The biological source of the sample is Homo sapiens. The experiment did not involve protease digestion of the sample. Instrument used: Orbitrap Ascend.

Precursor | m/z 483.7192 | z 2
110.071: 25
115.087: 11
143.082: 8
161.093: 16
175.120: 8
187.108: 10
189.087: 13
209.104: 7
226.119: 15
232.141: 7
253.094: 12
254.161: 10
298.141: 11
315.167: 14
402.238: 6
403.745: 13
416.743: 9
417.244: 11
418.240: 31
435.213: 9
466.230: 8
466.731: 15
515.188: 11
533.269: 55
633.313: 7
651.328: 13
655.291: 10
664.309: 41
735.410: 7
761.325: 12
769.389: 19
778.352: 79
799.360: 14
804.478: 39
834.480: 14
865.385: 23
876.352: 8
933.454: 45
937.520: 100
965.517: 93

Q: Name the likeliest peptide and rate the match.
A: TSNMDSVGR
Match probability: 0.99

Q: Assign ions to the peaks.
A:
a(2)	161.093
y(1)	175.120
b(2)	189.087
y(2)	232.141
y(4)	418.240
y(5)	533.269
y(6)	664.309
y(7)-NH3	761.325
y(7)	778.352
y(8)	865.385

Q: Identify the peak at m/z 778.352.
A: m/z 778.352 corresponds to y(7), i.e. the last 7 residues (NMDSVGR), charge 1+.

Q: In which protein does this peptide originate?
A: Guanine nucleotide-binding protein subunit beta-4 (GNB4, Q9HAV0), residues 34 to 42.